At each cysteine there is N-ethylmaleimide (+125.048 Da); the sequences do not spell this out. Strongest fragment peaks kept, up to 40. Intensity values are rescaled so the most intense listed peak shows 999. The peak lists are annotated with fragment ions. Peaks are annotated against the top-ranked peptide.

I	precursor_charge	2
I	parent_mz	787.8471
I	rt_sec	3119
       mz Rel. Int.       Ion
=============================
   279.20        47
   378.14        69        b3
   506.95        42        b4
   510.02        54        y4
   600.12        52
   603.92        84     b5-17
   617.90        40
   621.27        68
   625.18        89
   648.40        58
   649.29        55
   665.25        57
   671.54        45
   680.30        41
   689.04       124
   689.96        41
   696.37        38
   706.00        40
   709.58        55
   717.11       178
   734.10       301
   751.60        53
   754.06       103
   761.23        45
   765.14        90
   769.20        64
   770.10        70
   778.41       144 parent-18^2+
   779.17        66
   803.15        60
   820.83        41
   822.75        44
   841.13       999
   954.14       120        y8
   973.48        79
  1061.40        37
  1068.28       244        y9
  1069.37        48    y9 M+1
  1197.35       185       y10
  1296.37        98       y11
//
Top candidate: YDVENVSEESFEK
How sure: confident
Alternatives: none in contention
PTMs: none
Formula: C68H99N15O28
Mass error: +0.8 ppm
Bonds covered: 5 of 12
Order taken from the database: Y1-D2, V6-E9, S10-K13

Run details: For digestion, trypsin was used. Peptides were fragmented with CID and the spectra were recorded on Orbitrap Fusion Lumos. Fragment m/z values are accurate only to about 0.5.